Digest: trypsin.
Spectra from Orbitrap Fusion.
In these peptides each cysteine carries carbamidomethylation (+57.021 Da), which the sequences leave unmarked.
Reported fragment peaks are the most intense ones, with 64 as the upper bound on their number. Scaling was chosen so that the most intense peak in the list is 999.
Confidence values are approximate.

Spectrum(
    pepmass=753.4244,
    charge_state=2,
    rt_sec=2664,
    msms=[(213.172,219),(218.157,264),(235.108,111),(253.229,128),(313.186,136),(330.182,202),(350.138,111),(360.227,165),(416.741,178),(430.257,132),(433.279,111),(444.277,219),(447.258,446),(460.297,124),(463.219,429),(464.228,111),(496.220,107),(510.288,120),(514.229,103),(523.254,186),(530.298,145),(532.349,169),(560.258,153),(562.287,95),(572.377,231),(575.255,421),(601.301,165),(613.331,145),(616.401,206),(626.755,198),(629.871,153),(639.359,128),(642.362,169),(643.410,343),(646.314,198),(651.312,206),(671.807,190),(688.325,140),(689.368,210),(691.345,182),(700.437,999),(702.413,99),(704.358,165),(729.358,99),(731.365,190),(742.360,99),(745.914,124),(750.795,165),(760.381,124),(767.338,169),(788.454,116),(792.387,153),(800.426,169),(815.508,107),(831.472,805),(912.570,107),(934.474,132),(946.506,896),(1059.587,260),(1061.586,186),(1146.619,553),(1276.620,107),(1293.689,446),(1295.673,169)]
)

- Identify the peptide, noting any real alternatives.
  IVFSLDMGALIAGAK [99%]

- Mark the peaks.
  572.377 y6
643.410 y7
700.437 y8
831.472 y9
946.506 y10
1059.587 y11
530.298 y11++
1146.619 y12
1293.689 y13
360.227 b3
447.258 b4
934.474 b9
313.186 internal IAGA
463.219 internal FSLD